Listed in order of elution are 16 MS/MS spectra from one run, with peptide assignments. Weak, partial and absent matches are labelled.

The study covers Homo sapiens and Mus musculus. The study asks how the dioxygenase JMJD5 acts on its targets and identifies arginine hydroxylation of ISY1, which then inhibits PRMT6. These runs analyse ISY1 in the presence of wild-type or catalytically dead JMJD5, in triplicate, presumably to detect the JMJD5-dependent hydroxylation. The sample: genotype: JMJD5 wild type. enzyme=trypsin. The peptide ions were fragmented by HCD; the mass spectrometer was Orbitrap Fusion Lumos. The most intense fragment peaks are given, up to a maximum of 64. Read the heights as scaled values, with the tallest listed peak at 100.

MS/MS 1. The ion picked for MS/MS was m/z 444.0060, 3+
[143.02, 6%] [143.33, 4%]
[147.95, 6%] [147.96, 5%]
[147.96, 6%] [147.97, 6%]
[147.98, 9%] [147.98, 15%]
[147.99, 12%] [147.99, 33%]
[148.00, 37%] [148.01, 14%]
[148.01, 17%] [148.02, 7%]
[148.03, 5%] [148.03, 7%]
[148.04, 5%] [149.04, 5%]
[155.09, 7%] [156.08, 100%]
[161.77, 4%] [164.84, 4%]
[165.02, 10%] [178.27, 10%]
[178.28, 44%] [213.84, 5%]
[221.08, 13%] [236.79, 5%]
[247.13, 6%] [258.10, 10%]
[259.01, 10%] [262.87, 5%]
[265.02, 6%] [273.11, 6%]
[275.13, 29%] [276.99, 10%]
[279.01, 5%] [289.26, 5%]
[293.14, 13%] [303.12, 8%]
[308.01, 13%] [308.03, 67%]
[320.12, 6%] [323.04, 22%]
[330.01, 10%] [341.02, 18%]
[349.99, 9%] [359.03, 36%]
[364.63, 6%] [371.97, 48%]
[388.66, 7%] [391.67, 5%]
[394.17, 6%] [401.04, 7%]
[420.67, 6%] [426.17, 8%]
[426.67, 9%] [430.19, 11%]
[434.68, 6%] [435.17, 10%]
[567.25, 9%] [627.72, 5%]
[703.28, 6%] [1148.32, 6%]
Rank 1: no confident match

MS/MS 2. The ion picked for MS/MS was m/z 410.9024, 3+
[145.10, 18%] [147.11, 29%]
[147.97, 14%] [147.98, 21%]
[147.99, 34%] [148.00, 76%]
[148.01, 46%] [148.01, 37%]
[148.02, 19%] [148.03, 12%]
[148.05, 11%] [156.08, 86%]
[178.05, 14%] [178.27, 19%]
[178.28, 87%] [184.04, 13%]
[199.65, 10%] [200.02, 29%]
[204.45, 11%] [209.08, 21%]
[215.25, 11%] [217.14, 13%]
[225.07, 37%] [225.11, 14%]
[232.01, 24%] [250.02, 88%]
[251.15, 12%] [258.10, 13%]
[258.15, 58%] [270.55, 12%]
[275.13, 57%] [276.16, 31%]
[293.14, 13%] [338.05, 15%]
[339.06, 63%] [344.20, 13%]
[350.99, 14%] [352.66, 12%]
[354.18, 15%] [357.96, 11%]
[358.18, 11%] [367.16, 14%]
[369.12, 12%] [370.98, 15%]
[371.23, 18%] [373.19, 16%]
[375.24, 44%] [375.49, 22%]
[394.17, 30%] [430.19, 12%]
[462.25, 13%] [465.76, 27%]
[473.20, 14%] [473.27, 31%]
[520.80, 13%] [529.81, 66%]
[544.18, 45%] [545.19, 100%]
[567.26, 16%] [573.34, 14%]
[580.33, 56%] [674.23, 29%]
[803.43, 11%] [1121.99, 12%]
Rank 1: no confident match

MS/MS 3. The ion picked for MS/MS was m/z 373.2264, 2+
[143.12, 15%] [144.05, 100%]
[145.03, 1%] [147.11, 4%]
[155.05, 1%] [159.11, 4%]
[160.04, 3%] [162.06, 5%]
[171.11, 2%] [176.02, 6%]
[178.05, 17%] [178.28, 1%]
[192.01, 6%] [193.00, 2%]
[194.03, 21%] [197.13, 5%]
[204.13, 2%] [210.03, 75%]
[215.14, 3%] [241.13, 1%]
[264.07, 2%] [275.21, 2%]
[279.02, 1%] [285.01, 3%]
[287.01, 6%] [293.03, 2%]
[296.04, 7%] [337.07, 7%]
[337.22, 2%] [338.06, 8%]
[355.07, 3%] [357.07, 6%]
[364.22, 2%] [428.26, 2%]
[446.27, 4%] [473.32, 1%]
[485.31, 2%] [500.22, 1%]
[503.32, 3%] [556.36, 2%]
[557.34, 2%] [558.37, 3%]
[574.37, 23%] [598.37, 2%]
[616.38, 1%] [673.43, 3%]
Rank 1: not identified

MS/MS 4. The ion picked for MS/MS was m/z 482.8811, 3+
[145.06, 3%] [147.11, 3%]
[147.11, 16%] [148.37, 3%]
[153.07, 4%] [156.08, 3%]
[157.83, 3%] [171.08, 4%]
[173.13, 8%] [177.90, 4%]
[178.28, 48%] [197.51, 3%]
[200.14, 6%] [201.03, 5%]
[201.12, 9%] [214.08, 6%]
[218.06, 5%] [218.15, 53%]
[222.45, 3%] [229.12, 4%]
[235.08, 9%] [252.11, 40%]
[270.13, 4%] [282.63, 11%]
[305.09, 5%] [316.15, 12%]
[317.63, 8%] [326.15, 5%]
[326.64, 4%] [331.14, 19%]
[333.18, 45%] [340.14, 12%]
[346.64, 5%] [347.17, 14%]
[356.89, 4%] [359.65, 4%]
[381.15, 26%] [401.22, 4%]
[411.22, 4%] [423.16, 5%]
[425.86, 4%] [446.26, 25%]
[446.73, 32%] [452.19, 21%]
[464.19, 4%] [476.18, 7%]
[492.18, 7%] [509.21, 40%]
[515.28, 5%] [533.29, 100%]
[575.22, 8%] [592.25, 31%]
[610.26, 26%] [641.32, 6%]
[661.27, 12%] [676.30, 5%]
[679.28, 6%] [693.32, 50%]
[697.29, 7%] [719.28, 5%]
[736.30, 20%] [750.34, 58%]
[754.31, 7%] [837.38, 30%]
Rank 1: not identified

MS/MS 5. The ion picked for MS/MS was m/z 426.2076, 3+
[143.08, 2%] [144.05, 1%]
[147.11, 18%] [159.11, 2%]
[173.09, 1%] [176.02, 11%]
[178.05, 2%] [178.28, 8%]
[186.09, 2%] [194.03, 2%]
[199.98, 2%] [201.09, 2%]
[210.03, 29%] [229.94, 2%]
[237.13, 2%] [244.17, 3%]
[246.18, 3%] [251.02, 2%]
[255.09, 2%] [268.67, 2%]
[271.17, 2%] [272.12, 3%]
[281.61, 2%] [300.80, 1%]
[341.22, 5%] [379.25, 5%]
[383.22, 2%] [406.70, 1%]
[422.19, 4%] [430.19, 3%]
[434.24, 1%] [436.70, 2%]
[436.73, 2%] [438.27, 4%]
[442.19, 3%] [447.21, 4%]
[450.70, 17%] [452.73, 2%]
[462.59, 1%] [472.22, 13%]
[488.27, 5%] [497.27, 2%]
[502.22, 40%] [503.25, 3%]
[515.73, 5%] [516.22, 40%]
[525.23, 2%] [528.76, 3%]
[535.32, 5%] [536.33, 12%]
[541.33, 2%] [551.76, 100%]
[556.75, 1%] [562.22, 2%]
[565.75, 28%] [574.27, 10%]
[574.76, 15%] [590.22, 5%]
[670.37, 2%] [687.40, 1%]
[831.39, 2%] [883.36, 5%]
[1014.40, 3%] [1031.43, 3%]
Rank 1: no reliable match

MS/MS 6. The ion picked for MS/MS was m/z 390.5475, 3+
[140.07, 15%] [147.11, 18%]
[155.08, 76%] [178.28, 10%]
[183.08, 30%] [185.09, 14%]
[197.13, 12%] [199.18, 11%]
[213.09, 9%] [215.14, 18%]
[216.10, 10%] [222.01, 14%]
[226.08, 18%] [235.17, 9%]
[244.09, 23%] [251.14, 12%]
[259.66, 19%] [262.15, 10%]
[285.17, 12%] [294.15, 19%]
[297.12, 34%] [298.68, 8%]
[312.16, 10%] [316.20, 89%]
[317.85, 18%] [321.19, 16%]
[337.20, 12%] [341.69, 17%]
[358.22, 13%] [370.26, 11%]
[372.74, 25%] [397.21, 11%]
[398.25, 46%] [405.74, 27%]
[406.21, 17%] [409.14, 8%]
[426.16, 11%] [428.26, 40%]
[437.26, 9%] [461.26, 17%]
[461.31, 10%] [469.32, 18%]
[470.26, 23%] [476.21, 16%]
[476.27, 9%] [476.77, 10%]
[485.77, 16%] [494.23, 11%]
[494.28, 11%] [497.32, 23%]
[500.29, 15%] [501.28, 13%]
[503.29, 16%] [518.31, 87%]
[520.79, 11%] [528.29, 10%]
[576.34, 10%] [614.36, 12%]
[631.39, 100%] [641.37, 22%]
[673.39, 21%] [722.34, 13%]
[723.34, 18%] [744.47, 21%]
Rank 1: no confident match

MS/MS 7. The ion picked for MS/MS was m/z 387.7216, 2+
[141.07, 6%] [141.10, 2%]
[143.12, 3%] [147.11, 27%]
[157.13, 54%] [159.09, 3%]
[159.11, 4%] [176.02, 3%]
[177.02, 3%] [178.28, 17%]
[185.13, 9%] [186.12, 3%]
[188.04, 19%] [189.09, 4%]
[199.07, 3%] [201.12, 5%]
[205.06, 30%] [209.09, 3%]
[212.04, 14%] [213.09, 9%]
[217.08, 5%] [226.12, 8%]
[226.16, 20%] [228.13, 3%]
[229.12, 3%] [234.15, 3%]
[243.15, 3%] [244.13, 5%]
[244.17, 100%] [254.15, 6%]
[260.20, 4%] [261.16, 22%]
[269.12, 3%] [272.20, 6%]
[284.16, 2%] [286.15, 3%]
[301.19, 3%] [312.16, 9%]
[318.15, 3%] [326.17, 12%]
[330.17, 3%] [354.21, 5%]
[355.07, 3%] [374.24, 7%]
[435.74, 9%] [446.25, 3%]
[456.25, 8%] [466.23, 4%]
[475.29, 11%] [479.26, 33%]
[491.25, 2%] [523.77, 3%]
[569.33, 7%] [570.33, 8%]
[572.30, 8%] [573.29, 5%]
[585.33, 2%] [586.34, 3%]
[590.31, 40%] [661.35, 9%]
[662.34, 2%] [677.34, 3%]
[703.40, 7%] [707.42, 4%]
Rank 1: ALDTLNK
Reliability: fairly high, 95%
Alternative assignments: none
Labelled peaks:
y1: 147.11
a2: 157.13
b2: 185.13
y2-18: 243.15
y2-17: 244.13
y2: 261.16
internal LDT-18: 312.16
internal LDT: 330.17
y3: 374.24
y4: 475.29
y5-18: 572.30
y5-17: 573.29
y5: 590.31
y6: 703.40

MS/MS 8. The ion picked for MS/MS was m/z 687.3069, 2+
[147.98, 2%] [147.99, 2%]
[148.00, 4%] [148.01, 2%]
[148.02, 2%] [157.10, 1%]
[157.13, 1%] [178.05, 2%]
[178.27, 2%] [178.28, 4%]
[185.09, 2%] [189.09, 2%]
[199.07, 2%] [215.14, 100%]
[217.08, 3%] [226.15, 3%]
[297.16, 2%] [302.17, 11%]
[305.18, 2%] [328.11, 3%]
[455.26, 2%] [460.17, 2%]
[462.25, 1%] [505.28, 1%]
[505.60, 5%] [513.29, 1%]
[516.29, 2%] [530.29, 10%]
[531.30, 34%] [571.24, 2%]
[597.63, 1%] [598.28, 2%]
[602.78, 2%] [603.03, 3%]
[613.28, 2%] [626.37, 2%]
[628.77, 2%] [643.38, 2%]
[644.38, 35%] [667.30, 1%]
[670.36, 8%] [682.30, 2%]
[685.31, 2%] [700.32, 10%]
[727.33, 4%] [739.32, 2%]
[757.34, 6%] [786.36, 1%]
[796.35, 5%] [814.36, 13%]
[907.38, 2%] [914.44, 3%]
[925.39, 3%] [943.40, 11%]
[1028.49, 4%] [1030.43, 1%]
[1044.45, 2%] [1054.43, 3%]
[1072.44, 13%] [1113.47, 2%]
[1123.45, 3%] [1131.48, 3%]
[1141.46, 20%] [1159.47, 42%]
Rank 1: STTELDDYSTNK
Reliability: very low, 30%
Alternative assignments: none
Labelled peaks:
b2: 189.09
y6: 727.33
b8-18: 907.38
b8: 925.39
b10: 1113.47

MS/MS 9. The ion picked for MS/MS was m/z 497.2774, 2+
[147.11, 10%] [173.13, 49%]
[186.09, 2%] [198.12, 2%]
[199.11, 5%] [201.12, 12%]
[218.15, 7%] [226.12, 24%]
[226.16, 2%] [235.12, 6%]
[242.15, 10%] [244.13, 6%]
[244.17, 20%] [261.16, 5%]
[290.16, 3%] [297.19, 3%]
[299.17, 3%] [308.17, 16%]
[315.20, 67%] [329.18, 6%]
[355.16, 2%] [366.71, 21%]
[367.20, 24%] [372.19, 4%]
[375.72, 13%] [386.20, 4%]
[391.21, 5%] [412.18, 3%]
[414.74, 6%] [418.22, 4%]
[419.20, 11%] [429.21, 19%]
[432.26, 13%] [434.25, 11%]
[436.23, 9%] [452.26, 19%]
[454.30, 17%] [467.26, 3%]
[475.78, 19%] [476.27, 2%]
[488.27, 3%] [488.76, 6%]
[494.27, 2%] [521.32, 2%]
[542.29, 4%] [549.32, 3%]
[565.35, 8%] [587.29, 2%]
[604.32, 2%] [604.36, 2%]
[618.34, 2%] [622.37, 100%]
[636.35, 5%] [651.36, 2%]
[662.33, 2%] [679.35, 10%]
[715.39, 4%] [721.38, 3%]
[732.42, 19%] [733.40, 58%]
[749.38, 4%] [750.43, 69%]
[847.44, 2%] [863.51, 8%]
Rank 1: no reliable match

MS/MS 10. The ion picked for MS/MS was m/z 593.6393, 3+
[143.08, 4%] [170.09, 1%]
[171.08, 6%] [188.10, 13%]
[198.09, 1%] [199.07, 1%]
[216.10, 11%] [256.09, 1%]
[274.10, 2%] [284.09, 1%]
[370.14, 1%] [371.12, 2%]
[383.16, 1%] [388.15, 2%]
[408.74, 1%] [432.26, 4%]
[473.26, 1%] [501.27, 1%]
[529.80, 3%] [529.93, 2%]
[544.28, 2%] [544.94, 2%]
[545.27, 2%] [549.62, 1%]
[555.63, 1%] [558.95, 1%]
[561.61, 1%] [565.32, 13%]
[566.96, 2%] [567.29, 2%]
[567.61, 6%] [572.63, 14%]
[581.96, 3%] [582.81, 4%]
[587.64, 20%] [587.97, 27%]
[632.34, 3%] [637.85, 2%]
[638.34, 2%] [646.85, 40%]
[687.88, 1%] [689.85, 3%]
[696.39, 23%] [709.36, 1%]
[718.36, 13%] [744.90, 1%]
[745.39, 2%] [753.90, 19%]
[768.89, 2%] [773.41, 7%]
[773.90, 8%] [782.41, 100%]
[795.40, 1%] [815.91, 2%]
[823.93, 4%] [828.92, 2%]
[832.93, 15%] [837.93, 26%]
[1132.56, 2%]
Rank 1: not identified

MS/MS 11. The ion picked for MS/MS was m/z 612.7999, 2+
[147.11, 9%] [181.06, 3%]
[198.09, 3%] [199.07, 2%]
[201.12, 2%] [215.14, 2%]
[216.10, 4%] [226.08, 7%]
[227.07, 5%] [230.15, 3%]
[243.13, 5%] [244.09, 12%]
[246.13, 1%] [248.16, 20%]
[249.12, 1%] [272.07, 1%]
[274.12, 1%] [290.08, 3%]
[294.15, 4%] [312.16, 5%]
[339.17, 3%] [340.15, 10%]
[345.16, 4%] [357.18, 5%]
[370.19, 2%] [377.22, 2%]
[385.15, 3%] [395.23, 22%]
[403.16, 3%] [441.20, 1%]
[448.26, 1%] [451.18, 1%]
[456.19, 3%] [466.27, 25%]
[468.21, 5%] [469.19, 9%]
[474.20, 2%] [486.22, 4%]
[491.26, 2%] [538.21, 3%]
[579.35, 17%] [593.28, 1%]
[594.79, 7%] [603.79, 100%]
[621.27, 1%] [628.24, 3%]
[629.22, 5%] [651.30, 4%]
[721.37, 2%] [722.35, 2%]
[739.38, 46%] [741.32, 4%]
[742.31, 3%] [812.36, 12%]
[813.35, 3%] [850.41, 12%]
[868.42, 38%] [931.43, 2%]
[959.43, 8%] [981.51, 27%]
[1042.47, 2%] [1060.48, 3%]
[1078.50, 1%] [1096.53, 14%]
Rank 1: QDLEC[Carbamidomethyl]LAFTK
Reliability: high, 99%
Alternative assignments: none
Labelled peaks:
y1: 147.11
internal LE-28: 215.14
a2: 216.10
b2-18: 226.08
b2-17: 227.07
y2-18: 230.15
internal LE: 243.13
b2: 244.09
internal C[Carbamidomethyl]L-28: 246.13
y2: 248.16
internal FT: 249.12
internal EC[Carbamidomethyl]-18: 272.07
internal C[Carbamidomethyl]L: 274.12
internal EC[Carbamidomethyl]: 290.08
b3-18: 339.17
b3-17: 340.15
internal C[Carbamidomethyl]LA: 345.16
b3: 357.18
y6^2+: 370.19
y3-18: 377.22
internal LEC[Carbamidomethyl]-18: 385.15
y3: 395.23
internal LEC[Carbamidomethyl]: 403.16
y4-18: 448.26
y4: 466.27
b4-18: 468.21
b4-17: 469.19
internal EC[Carbamidomethyl]LA: 474.20
b4: 486.22
y8^2+: 491.26
y5: 579.35
prec-18^2+: 603.79
b5-18: 628.24
b5-17: 629.22
y6-18: 721.37
y6-17: 722.35
y6: 739.38
b6-18: 741.32
b6-17: 742.31
b7-18: 812.36
b7-17: 813.35
y7-18: 850.41
y7: 868.42
b8-18: 959.43
y8: 981.51
b9-18: 1060.48
y9: 1096.53

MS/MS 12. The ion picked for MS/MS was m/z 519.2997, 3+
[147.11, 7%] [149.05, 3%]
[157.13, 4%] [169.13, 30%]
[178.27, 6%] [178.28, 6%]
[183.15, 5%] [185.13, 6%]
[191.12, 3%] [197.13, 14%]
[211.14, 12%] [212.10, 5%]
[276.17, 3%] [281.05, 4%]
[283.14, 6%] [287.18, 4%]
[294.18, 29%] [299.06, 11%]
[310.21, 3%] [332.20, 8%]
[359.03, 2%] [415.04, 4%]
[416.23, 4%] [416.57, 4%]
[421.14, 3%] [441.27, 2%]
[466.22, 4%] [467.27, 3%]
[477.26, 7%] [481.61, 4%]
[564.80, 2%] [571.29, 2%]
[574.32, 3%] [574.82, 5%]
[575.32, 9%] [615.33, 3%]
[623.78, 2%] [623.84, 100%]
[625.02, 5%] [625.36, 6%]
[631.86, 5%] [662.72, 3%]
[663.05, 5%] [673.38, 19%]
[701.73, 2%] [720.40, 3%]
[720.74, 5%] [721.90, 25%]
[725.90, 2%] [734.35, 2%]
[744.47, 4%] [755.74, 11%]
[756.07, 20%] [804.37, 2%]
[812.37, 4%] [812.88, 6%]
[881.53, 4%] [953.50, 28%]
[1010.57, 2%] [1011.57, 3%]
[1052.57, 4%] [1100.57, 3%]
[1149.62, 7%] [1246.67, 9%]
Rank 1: IPVPAERITLGDFK
Reliability: fairly high, 90%
Alternative assignments: none
Labelled peaks:
y1: 147.11
internal PV-28: 169.13
a2: 183.15
internal PV: 197.13
b2: 211.14
y2-18: 276.17
y2: 294.18
b3: 310.21
y11^3+: 416.23
y11^3+ iso1: 416.57
y13^3+: 481.61
y10^2+: 575.32
y11-17^2+: 615.33
y11^2+: 623.84
b12^2+: 631.86
y12^2+: 673.38
y13^2+: 721.90
y10: 1149.62
y11: 1246.67

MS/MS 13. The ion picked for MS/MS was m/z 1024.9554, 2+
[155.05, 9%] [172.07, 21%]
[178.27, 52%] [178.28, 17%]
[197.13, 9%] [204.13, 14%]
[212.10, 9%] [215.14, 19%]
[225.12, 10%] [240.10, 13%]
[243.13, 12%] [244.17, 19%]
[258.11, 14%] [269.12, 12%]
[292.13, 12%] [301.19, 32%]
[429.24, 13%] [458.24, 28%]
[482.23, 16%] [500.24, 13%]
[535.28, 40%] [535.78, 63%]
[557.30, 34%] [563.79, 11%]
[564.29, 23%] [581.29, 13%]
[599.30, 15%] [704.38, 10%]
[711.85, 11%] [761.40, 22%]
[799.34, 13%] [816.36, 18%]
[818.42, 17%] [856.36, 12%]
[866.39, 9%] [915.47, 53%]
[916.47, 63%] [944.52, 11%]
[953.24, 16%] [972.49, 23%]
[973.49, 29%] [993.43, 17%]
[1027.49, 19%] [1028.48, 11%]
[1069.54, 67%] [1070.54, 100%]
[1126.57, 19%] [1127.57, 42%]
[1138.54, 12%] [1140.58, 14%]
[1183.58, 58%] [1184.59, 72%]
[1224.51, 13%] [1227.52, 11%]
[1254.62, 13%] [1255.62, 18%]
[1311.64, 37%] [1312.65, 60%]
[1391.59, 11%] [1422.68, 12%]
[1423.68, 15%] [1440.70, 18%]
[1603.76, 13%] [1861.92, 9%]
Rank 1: no peptide assigned

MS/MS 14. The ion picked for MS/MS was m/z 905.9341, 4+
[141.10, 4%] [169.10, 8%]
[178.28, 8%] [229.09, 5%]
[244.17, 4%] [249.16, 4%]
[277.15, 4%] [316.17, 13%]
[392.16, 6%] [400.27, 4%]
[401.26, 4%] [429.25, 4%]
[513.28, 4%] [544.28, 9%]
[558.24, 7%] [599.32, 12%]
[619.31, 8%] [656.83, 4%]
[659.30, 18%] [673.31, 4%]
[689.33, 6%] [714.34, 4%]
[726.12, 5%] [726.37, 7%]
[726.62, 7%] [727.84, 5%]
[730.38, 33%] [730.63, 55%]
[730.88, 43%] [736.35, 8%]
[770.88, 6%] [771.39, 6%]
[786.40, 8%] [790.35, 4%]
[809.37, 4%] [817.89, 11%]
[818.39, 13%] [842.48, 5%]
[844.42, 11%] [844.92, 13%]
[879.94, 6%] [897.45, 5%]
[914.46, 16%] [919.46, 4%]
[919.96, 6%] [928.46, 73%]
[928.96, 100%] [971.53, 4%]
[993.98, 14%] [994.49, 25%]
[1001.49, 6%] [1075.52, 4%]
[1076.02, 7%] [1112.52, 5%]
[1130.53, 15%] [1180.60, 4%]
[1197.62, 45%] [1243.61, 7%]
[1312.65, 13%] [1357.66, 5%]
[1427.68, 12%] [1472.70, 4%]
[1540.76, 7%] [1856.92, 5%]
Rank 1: YLVHC[Carbamidomethyl]LQSELNNYMPAFLDDPEENSLQRPK
Reliability: high, 99%
Alternative assignments: none
Labelled peaks:
internal PA-28: 141.10
internal PA: 169.10
internal NN: 229.09
y2: 244.17
a2: 249.16
b2: 277.15
internal PAF: 316.17
internal NNY: 392.16
y3: 400.27
internal PAFL: 429.25
b4: 513.28
internal PAFLD: 544.28
y10^2+: 599.32
y16^3+: 619.31
y11^2+: 656.83
internal PAFLDD: 659.30
b5: 673.31
y12^2+: 714.34
b12-17^2+: 727.84
b12^2+: 736.35
y13^2+: 770.88
y13^2+ iso1: 771.39
b6: 786.40
b13-17^2+: 809.37
b13^2+: 817.89
b13^2+ iso1: 818.39
y7: 842.48
y14^2+: 844.42
y14^2+ iso1: 844.92
y15^2+: 879.94
b7: 914.46
y16-18^2+: 919.46
y16-17^2+: 919.96
y16^2+: 928.46
y16^2+ iso1: 928.96
y8: 971.53
y17^2+: 993.98
y17^2+ iso1: 994.49
b8: 1001.49
y18^2+: 1075.52
y18^2+ iso1: 1076.02
b9-18: 1112.52
b9: 1130.53
y10-17: 1180.60
y10: 1197.62
b10: 1243.61
y11: 1312.65
b11: 1357.66
y12: 1427.68
y13: 1540.76

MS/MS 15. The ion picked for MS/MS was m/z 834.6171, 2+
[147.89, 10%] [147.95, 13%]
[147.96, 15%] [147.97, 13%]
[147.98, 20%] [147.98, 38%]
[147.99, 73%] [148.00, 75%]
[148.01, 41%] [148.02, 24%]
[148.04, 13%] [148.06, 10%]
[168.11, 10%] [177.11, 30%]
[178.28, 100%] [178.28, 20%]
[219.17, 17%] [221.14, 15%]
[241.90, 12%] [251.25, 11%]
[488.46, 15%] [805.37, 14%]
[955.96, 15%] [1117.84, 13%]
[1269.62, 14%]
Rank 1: no reliable match

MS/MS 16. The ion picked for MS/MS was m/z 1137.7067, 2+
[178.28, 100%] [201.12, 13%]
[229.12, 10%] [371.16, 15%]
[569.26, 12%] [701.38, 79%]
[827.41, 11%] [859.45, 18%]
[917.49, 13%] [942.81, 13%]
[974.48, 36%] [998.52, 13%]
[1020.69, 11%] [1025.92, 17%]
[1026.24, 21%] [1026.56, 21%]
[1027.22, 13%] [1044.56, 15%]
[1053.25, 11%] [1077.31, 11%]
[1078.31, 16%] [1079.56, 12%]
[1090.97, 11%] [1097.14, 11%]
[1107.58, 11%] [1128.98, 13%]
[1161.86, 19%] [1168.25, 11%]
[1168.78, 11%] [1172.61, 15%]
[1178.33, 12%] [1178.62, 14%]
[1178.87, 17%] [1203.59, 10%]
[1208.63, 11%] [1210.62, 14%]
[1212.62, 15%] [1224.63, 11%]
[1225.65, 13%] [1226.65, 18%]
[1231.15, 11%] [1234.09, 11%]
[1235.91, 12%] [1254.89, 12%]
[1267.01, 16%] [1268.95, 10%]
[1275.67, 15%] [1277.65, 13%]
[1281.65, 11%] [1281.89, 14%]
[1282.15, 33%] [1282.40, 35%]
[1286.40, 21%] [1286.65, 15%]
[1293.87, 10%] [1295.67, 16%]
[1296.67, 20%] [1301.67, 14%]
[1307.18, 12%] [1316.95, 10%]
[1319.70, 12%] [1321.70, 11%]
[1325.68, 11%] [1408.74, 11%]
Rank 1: no peptide assigned